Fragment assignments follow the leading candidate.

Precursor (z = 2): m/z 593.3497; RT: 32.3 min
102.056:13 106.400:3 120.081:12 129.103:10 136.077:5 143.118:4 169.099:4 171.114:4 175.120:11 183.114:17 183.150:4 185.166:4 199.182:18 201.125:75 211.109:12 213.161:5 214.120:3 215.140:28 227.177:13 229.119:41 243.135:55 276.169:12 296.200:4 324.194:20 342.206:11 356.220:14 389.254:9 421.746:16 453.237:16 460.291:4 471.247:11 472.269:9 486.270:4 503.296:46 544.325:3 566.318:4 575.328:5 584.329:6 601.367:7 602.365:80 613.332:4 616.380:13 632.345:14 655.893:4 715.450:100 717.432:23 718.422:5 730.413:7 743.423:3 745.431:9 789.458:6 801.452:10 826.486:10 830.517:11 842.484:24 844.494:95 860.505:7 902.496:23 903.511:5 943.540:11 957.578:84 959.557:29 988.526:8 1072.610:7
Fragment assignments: 175.120: y1+, 276.169: y2+, 389.254: y3+, 503.296: y4+, 602.365: y5+, 715.450: y6+, 844.494: y7+, 957.578: y8+, 229.119: b2+, 342.206: b3+, 471.247: b4+, 584.329: b5+, 486.270: y4-NH3+, 826.486: y7-H2O+, 211.109: b2-H2O+, 324.194: b3-H2O+, 453.237: b4-H2O+, 566.318: b5-H2O+, 102.056: a1+, 201.125: a2+, 185.166: int VL-CO, 213.161: int VL, 214.120: int VN, 215.140: int IT, 243.135: int LE, 356.220: int LEL
Candidates:
#1 EVLELVNITR (almost certain, 99%)
Elemental formula: C52H92N14O17; Share of listed intensity explained: 68%; Cleavages seen: 8 of 9; Observed mass: 1184.685 Da; Order taken from the database: E1-V2

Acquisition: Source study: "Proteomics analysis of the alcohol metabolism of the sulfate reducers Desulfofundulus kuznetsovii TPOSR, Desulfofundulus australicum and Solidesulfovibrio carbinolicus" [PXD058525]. The sample: material: cells; genotype: wild type; treatment: electron donor: methanol; dose: 20 mM; medium: sulfate basal medium with cobalt and vitamin B12; time: mid-exponential phase. The protein sample was treated with trypsin for digestion. Peptides were fragmented with HCD and the spectra were recorded on Orbitrap Exploris 480.